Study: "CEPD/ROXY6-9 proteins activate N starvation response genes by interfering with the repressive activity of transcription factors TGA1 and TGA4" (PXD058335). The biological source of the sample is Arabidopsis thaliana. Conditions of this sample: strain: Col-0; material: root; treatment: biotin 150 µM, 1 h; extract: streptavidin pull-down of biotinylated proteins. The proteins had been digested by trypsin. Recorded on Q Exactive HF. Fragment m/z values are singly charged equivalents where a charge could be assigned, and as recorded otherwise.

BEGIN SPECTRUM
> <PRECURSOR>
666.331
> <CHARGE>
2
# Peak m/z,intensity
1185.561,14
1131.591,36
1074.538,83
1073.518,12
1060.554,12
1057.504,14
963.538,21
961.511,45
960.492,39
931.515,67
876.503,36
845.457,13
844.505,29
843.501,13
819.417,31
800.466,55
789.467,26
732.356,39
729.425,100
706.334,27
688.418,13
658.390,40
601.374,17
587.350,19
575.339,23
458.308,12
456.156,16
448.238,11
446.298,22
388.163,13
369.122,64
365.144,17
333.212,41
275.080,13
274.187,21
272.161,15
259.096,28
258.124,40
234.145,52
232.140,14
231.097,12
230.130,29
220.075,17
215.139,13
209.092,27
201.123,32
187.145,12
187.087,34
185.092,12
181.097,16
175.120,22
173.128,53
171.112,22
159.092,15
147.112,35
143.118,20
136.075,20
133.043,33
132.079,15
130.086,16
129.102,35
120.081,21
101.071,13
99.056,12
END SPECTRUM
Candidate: AWNC(cam)AAAELLGR
Reliability: fairly high
Also possible: none close
Elemental formula: C57H90N18O17S
Order not shown by the fragments: A1-W2
Interpreted peaks: y1 at 175.120, y2 at 232.140, y4 at 458.308, y5 at 587.350, y6 at 658.390, y7 at 729.425, y8 at 800.466, y9 at 960.492, y10 at 1074.538, b2 at 258.124, y10-NH3 at 1057.504, a2 at 230.130, C(cam) immonium at 133.043, W immonium at 159.092